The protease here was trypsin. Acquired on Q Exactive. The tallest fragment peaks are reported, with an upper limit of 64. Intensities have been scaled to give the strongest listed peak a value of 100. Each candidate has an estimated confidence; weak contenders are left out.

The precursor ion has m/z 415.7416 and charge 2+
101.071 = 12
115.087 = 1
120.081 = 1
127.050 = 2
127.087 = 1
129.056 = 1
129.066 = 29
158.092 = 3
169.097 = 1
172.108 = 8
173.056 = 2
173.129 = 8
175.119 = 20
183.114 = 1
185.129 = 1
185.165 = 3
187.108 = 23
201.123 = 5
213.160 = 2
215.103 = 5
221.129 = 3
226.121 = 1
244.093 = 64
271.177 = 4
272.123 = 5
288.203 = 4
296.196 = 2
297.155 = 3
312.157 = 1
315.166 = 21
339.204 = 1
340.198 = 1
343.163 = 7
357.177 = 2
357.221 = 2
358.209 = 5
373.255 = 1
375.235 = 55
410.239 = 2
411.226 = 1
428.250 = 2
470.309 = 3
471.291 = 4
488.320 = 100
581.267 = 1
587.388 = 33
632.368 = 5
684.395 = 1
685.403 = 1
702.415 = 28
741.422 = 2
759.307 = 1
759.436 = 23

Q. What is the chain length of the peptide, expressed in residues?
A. Residues: 8.

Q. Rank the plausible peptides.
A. AGDVISIR, confident

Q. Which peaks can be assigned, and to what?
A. 488.320 -> y4+, 244.093 -> b3+, 375.235 -> y3+, 587.388 -> y5+, 129.066 -> b2+, 702.415 -> y6+, 759.436 -> y7+, 187.108 -> DV-CO internal, 315.166 -> a4+, 175.119 -> y1+, 101.071 -> a2+, 173.129 -> IS-CO internal, 343.163 -> b4+, 201.123 -> IS internal, 272.123 -> GDV internal, 215.103 -> DV internal, 358.209 -> y3-NH3+, 288.203 -> y2+, 471.291 -> y4-NH3+, 271.177 -> y2-NH3+, 158.092 -> y1-NH3+, 185.165 -> VI-CO internal, 470.309 -> y4-H2O+, 741.422 -> y7-H2O+, 213.160 -> VI internal, 173.056 -> GD internal, 357.221 -> y3-H2O+, 183.114 -> IS-H2O internal